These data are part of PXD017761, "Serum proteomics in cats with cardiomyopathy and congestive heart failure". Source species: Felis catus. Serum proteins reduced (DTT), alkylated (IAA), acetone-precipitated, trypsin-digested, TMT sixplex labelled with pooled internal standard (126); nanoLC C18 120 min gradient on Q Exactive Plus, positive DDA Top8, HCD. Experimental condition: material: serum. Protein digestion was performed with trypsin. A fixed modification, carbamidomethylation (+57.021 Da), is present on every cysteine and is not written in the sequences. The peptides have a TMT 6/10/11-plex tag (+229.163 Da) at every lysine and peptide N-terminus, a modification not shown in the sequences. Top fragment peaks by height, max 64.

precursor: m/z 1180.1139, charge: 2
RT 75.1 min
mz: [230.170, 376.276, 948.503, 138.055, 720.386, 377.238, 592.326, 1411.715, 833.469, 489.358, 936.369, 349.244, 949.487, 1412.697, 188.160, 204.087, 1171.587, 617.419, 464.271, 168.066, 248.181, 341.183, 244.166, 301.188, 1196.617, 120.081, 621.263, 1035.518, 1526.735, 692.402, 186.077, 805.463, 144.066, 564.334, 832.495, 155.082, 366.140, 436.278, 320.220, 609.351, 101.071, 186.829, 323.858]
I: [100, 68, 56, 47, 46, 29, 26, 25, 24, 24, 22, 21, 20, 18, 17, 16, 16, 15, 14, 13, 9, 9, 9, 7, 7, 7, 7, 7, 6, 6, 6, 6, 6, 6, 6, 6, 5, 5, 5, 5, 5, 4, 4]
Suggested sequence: FSQQLN[Deamidated]SQGCFSQQIK
Assignment confidence: very high, 99%
Chemical formula: C97[13C]8H165N25[15N]2O32S; Calculated monoisotopic mass: 2358.2044 Da; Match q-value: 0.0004; Protein: Alpha-2-macroglobulin (A2M, A0ABI7YCN6); Location: 279-294; Organism: Felis catus; Observed mass: 2358.213 Da; Order not shown by the fragments: G9-F11, S12-Q13
Assignments: [(101.071, "imm Q"), (120.081, "imm F"), (230.170, "intact tag"), (349.244, "a1"), (376.276, "y1"), (377.238, "b1"), (436.278, "a2"), (464.271, "b2"), (489.358, "y2"), (564.334, "a3"), (592.326, "b3"), (617.419, "y3"), (720.386, "b4"), (832.495, "y5"), (833.469, "b5"), (948.503, "b6"), (1035.518, "b7"), (1171.587, "prec-NH3(2+)"), (1196.617, "y8"), (1411.715, "y10"), (1526.735, "y11")]